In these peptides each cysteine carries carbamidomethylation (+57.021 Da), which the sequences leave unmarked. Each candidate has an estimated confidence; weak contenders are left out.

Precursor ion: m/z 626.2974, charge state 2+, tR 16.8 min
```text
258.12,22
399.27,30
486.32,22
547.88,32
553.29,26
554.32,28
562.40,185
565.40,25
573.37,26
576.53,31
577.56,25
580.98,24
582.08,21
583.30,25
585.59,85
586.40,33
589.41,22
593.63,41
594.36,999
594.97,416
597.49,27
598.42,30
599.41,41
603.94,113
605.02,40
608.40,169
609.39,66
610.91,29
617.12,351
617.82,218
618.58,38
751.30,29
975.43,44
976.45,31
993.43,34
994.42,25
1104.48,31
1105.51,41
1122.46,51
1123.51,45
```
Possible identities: no confident match
Measured neutral mass: 1250.580 Da

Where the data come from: Sample conditions: run type: standard; material: synthetic tryptic peptide pool. Instrument: Orbitrap Fusion ETD (fragmentation by CID). Low-resolution MS/MS; allow 0.5 m/z on fragment masses. No biological sample was used; the peptides were synthesised.